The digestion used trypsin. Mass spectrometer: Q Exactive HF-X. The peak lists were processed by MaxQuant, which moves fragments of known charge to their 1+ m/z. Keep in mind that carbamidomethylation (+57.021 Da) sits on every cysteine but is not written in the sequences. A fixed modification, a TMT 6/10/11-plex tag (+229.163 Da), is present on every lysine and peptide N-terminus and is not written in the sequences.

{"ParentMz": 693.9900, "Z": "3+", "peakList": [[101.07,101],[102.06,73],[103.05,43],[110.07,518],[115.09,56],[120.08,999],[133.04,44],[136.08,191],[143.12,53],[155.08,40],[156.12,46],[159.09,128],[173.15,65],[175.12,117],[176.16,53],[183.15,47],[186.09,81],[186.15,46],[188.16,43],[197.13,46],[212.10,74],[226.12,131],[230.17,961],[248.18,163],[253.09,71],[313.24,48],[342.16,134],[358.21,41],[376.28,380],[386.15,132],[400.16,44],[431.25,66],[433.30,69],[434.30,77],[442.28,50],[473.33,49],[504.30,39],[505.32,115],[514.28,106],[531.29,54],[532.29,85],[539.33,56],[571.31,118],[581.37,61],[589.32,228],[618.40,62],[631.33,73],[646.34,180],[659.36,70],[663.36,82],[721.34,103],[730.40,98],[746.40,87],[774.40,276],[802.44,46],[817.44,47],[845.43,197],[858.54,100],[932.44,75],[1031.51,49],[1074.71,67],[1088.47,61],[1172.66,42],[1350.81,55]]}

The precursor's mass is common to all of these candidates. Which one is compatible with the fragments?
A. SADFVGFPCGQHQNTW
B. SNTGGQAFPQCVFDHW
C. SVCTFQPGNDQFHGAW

Final answer: B, SNTGGQAFPQCVFDHW.

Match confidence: almost certain, 99%
Marked peaks: [(342.16, "y2"), (1088.47, "y8"), (431.25, "b2"), (532.29, "b3"), (589.32, "b4"), (646.34, "b5"), (774.40, "b6"), (845.43, "b7"), (514.28, "b3-18"), (571.31, "b4-18"), (504.30, "a3"), (746.40, "a6"), (817.44, "a7"), (386.15, "internal-PQC"), (400.16, "internal-FDH"), (101.07, "imm. Q"), (110.07, "imm. H"), (120.08, "imm. F"), (133.04, "imm. C(cam)"), (159.09, "imm. W"), (230.17, "cleaved tag")]